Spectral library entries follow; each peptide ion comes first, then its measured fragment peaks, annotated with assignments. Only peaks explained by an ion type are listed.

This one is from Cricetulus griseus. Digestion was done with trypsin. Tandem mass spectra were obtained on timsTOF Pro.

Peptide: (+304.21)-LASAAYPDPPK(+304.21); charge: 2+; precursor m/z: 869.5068
136.076 / 3 "imm(Y)"; 418.297 / 3 "b_1"; 451.327 / 2 "y_1"; 489.330 / 4 "b_2"; 548.369 / 4 "y_2"; 576.371 / 2 "b_3"; 645.423 / 51 "y_3"; 718.438 / 10 "b_5"; 839.485 / 2 "y_5-H2O"; 857.504 / 6 "y_5"
881.504 / 15 "b_6"; 1020.572 / 1 "y_6"; 1093.586 / 17 "b_8"; 1738.010 / 100 "prec"
Confidence: very high

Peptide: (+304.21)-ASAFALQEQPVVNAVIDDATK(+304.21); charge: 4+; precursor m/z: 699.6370
120.081 / 68 "imm(F)"; 451.319 / 27 "y_1"; 463.281 / 11 "b_2"; 481.278 / 14 "PVVNA internal"; 534.320 / 43 "b_3"; 552.365 / 29 "y_2"; 580.343 / 5 "PVVNAV internal"; 623.402 / 13 "y_3"; 653.396 / 9 "a_4"; 681.387 / 57 "b_4"
720.413 / 5 "y_4-H2O"; 738.424 / 12 "y_4"; 752.424 / 100 "b_5"; 853.460 / 22 "y_5"; 865.509 / 33 "b_6"; 948.530 / 4 "y_6-H2O"; 965.577 / 5 "a_7"; 966.544 / 14 "y_6"; 993.568 / 10 "b_7"; 1122.609 / 14 "b_8"
1250.674 / 6 "b_9"
Confidence: very high

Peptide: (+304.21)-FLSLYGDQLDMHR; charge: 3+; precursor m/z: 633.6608
110.073 / 60 "imm(H)"; 120.082 / 17 "imm(F)"; 136.077 / 100 "imm(Y)"; 175.120 / 20 "y_1"; 295.152 / 13 "y_2-NH3"; 305.214 / 6 "tag ion"; 424.290 / 4 "a_1"; 443.218 / 15 "y_3"; 452.280 / 20 "b_1"; 537.364 / 4 "a_2"
558.242 / 9 "y_4"; 565.367 / 11 "b_2"; 652.397 / 27 "b_3"; 654.307 / 4 "y_5-NH3"; 671.323 / 11 "y_5"; 765.482 / 16 "b_4"; 782.358 / 7 "y_6-NH3"; 799.389 / 15 "y_6"; 928.541 / 3 "b_5"; 971.442 / 12 "y_8"
1134.493 / 7 "y_9"
Confidence: very high